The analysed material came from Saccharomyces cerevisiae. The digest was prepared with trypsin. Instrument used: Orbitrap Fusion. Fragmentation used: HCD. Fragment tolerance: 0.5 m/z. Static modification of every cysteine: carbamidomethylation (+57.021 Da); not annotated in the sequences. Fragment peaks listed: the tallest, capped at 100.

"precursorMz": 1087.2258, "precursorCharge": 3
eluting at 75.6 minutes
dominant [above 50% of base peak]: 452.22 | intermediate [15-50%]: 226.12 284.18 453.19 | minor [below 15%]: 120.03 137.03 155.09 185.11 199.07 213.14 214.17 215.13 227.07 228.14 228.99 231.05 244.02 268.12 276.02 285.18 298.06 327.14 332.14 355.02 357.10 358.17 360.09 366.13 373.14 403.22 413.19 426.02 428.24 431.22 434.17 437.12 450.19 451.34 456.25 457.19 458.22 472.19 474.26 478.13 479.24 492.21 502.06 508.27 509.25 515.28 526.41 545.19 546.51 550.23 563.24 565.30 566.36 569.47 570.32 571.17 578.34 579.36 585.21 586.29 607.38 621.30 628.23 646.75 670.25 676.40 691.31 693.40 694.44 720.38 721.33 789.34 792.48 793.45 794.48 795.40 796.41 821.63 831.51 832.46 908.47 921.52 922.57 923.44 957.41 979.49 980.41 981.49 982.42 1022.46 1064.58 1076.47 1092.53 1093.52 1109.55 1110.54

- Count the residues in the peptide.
  Peptide length = 30 residues.

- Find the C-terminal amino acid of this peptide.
  Lysine, symbol K.

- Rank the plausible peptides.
  #1 VLAFFAASDGIVNENLVENFSTEVQIPEAK(+8) (confidence 99%)

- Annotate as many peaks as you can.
  155.09 = y1, 226.12 = y2, 452.22 = y4, 565.30 = y5, 693.40 = y6, 792.48 = y7, 921.52 = y8, 1022.46 = y9, 1109.55 = y10, 213.14 = b2, 284.18 = b3, 431.22 = b4, 578.34 = b5, 720.38 = b7, 979.49 = b10, 1092.53 = b11, 434.17 = y4-H2O, 413.19 = b4-H2O, 185.11 = a2, 120.03 = imm(F), 453.19 = y4 M+1, 566.36 = y5 M+1, 694.44 = y6 M+1, 721.33 = b7 M+1

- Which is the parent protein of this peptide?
  Ribonucleoside-diphosphate reductase small chain 1 (RNR2, P09938), residues 137 to 166.

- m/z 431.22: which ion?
  m/z 431.22 is due to b4, that is, the first 4 residues (VLAF), charge 1+.